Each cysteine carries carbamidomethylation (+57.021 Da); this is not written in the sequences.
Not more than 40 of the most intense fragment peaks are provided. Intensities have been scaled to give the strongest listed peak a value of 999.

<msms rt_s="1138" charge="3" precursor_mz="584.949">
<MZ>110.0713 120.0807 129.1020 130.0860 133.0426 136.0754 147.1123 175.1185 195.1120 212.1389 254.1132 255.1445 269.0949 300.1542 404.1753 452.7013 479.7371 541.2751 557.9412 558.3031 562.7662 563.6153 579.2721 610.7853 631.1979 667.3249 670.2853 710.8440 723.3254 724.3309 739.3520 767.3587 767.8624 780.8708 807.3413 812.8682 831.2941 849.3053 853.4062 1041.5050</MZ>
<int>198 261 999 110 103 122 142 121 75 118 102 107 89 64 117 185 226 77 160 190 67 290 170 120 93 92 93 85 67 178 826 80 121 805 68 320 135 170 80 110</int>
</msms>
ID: KM[Oxidation]GSIFDREDQASPR (99%)
Chemical formula: C72H117N23O26S | Intensity explained: 51% | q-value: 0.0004 | Taxon: Homo sapiens | Measured neutral mass: 1751.825 Da | Stretches of unproven order: F6-D7, R8-D10, Q11-P14
Peaks accounted for: y1 (175.1185); y5 (558.3031); y8^2 (479.7371); y10^2 (610.7853); y11^2 (667.3249); y12^2 (710.8440); y13^2 (739.3520); y14^2 (812.8682); y2-NH3 (255.1445); y5-NH3 (541.2751); y14-CH4SO^2 (780.8708); b2-CH4SO (212.1389); p-CH4SO^3 (563.6153); p-NH3^3 (579.2721); immonium F (120.0807)

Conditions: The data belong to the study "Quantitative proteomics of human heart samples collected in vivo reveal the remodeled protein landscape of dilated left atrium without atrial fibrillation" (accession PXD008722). Source species: Homo sapiens. Sample conditions: material: right atrium biopsy; clinical group: mitral valve regurgitation; fraction: 12. Peptides were generated by digestion with trypsin. The instrument was Q Exactive, and the fragmentation method was HCD.